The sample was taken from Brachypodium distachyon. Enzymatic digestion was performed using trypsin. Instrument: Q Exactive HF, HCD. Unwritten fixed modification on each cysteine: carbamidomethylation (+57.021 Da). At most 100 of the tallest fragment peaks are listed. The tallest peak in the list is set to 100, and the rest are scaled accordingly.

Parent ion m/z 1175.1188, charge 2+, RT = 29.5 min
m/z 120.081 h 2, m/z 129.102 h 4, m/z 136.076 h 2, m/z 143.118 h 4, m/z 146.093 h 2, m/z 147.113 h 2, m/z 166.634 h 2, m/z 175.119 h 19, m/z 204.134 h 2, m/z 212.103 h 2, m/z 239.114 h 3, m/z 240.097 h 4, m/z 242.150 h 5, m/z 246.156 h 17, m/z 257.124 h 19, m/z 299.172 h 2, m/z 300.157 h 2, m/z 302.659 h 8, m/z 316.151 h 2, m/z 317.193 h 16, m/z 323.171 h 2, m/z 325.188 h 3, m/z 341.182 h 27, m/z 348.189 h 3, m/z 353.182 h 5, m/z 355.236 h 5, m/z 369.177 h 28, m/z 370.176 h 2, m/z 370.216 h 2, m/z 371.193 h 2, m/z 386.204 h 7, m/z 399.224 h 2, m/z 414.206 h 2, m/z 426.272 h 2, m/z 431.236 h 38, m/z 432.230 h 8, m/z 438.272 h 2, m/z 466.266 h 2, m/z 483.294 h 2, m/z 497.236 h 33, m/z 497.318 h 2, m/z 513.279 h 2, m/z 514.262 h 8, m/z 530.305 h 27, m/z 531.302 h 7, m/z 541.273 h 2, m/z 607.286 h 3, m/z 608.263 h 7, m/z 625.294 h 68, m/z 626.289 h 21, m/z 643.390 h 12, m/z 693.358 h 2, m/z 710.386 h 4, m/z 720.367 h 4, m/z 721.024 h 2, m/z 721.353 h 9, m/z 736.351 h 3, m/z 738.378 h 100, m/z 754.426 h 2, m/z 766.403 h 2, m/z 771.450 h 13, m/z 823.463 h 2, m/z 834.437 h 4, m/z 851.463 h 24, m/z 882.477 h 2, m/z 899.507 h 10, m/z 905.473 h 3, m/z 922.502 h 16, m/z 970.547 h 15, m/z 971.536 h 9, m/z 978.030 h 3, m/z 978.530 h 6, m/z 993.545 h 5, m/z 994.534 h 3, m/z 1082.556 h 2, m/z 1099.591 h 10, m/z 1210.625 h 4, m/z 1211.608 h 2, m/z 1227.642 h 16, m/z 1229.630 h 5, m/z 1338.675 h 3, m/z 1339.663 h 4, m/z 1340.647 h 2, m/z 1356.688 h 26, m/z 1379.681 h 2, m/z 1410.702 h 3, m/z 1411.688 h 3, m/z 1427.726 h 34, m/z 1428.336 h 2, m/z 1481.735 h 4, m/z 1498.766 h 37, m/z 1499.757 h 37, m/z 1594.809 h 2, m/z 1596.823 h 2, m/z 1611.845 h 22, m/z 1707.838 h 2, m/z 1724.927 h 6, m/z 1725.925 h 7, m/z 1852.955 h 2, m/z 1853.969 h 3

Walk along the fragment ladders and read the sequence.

The precursor, m/z 1175.1188 with charge state 2+, has neutral mass 2348.223 Da.

For the y series, read from the C-terminus and start from water plus a proton (19.018):
y1 175.119: +156.101 = R
y2 246.156: +71.037 = A
y3 317.193: +71.037 = A
y4 431.236: +114.043 = N
y5 530.305: +99.069 = V
y6 643.390: +113.085 = L/I
y7 771.450: +128.060 = Q
y8 899.507: +128.057 = Q
y9 970.547: +71.040 = A
y10 1099.591: +129.044 = E
y11 1227.642: +128.051 = Q
y12 1356.688: +129.046 = E
y13 1427.726: +71.038 = A
y14 1498.766: +71.040 = A
y15 1611.845: +113.079 = L/I
y16 1724.927: +113.082 = L/I
From the final y ion to the full peptide (MH+): 624.30 = a gap, not read here

The b series is read from the N-terminus and starts from a proton (1.007):
b 369.177: +368.170 = a gap, not read here
b 497.236: +128.059 = Q
b 625.294: +128.058 = Q
b 738.378: +113.084 = L/I
b 851.463: +113.085 = L/I
b 922.502: +71.039 = A
b 993.545: +71.043 = A
b 1379.681: +386.136 = a gap, not read here

Reading, N- to C-terminus: (368.170 Da)QQLLAAEQEAQQLVNAAR (unresolved stretches are given as masses). Leu and Ile weigh the same, so both are written L.

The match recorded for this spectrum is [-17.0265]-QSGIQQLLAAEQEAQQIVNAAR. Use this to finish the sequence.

368.170 Da is [-17.0265]-QSGI, whose residues add up to 368.170.
Whole peptide: calculated 2348.208 Da, measured 2348.223.

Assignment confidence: 0.99
Fragment ions: b7+ at 738.378, b6+ at 625.294, y4+ at 431.236, y14+ isotope at 1499.757, y14+ at 1498.766, y13+ at 1427.726, b5+ at 497.236, b4+ at 369.177, a4+ at 341.182, y5+ at 530.305, y12+ at 1356.688, b8+ at 851.463, y15+ at 1611.845, y1+ at 175.119, int QQ at 257.124, y2+ at 246.156, y11+ at 1227.642, b9+ at 922.502, y3+ at 317.193, y9+ at 970.547, y7+ at 771.450, y6+ at 643.390, y8+ at 899.507, y10+ at 1099.591, b7-NH3+ at 721.353, y16+ isotope at 1725.925, b6-NH3+ at 608.263, int SGIQ at 386.204, y16+ at 1724.927, b10+ at 993.545, int IQ at 242.150, int QLL at 355.236, b7-H2O+ at 720.367, y11-NH3+ at 1210.625, b8-NH3+ at 834.437, y12-NH3+ at 1339.663, y14-NH3+ at 1481.735, a7+ at 710.386, b6-H2O+ at 607.286, b9-NH3+ at 905.473, y13-NH3+ at 1410.702, y12-H2O+ at 1338.675, int IQQL at 483.294, int GIQ at 299.172, y8-NH3+ at 882.477, y4-NH3+ at 414.206, y10-NH3+ at 1082.556, a8+ at 823.463, y15-NH3+ at 1594.809, b13+ at 1379.681, int QLLA at 426.272, y5-NH3+ at 513.279, y7-NH3+ at 754.426